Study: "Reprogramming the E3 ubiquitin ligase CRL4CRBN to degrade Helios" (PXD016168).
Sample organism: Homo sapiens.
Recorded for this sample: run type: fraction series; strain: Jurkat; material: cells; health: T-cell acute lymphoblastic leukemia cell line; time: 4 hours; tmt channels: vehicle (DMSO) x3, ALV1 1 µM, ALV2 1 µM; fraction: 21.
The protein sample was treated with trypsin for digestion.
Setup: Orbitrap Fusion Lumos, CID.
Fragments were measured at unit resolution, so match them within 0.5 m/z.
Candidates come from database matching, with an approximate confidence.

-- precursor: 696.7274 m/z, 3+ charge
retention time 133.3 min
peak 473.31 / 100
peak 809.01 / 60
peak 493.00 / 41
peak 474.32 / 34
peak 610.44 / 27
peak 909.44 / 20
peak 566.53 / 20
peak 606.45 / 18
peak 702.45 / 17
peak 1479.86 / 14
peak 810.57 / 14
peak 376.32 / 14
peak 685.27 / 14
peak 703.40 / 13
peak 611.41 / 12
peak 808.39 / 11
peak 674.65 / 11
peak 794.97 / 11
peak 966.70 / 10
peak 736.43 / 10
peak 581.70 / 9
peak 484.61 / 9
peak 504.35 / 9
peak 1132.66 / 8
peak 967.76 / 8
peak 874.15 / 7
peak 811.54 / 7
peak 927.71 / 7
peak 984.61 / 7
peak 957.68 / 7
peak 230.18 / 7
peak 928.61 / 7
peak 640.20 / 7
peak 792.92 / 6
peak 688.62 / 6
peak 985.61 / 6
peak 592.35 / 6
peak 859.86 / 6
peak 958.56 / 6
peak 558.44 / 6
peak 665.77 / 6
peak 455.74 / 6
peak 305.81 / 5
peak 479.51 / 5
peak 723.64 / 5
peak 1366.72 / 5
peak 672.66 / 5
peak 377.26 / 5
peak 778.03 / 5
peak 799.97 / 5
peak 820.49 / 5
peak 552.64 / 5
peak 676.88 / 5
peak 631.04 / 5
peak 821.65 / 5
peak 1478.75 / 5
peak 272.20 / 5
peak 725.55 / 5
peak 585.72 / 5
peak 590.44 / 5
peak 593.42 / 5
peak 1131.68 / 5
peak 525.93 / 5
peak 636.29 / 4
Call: [+229.1629]-ITSGNPQGFFSIHPK[+229.1629] [confident, 99%]
Modifications: a TMT 6/10/11-plex tag on the N-terminus and a TMT 6/10/11-plex tag on K15; Formula: C91[13C]8H152N22[15N]2O25; Precursor error: +1.6 ppm; Bond coverage: 9 of 14; Taxon: Homo sapiens; Residues the ladder does not order: I1-N5, P6-Q7
Fragment assignments:
y1 +K[+229.1629]: 376.32
y2 +P: 473.31
y3 +H: 610.44
y3++: 305.81
y4 +I: 723.64
y5 +S: 810.57
y6 +F: 957.68
y6++: 479.51
y8++ +GF: 581.70
b5: 702.45
b8 +PQG: 984.61
b8++: 493.00
b9 +F: 1131.68
b9++: 566.53
b12 +FSI: 1478.75
b13++ +H: 808.39
y3-H2O: 592.35
b7-H2O: 909.44
b10-H2O++: 631.04
b11-H2O++: 674.65
y2 isotope: 474.32
y3 isotope: 611.41
y5 isotope: 811.54